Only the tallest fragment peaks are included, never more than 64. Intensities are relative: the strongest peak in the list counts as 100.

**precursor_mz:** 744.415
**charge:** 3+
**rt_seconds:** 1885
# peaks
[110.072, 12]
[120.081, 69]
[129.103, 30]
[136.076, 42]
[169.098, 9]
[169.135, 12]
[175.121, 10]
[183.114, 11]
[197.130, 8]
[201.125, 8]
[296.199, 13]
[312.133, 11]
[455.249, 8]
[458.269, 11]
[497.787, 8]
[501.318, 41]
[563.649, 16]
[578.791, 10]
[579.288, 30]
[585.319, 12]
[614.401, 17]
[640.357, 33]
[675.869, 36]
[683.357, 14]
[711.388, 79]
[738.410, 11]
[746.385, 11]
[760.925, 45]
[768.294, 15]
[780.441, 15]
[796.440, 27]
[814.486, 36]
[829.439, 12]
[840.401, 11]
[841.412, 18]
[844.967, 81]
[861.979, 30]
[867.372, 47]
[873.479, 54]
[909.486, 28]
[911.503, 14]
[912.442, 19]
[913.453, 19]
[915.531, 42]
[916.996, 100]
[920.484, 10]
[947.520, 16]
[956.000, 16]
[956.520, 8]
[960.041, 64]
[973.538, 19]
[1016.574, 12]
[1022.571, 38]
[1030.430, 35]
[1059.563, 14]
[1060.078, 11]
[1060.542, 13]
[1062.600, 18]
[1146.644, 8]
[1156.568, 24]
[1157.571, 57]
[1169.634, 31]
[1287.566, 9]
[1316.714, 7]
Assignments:
| m/z | ion |
|---|---|
| 175.121 | y1+ |
| 501.318 | y4+ |
| 614.401 | y5+ |
| 814.486 | y7+ |
| 915.531 | y8+ |
| 458.269 | y8++ |
| 1062.600 | y9+ |
| 1059.563 | y19++ |
| 909.486 | b9+ |
| 455.249 | b9++ |
| 1022.571 | b10+ |
| 1169.634 | b11+ |
| 585.319 | b11++ |
| 1316.714 | b12+ |
| 738.410 | precursor-H2O+++ |
| 120.081 | Imm-F |
Candidates, best first:
- IGALARPDDIFFTAELPKTR: 0.90
PTMs: none
Formula: C102H163N27O29
Intensity explained: 25%
Backbone bonds with an ion: 9 of 19
Taxon: Acididesulfobacillus acetoxydans

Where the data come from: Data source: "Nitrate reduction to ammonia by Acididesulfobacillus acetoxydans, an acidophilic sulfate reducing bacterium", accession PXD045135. The sample originates from Acididesulfobacillus acetoxydans. Cleaved with trypsin. These are HCD spectra acquired on Orbitrap Exploris 480.